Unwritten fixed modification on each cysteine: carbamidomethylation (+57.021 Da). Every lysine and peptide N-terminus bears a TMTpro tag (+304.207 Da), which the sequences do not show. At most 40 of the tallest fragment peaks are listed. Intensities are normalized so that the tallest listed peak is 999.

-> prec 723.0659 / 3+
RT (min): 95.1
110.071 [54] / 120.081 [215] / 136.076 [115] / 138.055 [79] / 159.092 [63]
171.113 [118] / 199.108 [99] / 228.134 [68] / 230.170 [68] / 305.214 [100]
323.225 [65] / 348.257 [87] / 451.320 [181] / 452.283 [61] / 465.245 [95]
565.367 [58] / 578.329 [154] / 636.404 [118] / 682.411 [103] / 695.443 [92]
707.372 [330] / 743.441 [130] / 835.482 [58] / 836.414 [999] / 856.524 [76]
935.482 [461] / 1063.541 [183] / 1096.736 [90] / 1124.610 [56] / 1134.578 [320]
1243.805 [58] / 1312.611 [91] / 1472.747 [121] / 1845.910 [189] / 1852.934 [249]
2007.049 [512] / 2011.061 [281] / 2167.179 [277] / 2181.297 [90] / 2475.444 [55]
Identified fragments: none
Peptide: no reliable match
Precursor neutral mass: 2166.176 Da

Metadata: The material is from Rattus norvegicus. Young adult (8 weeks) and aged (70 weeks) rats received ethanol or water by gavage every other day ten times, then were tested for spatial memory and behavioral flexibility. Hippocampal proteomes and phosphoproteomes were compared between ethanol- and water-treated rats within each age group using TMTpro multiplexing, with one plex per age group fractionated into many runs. Conditions of this sample: material: hippocampus; time: aged (70 weeks old at start); tmt mix: ethanol gavage and water gavage rats; fraction: 20. The digestion used trypsin. Acquisition was done on Q Exactive HF.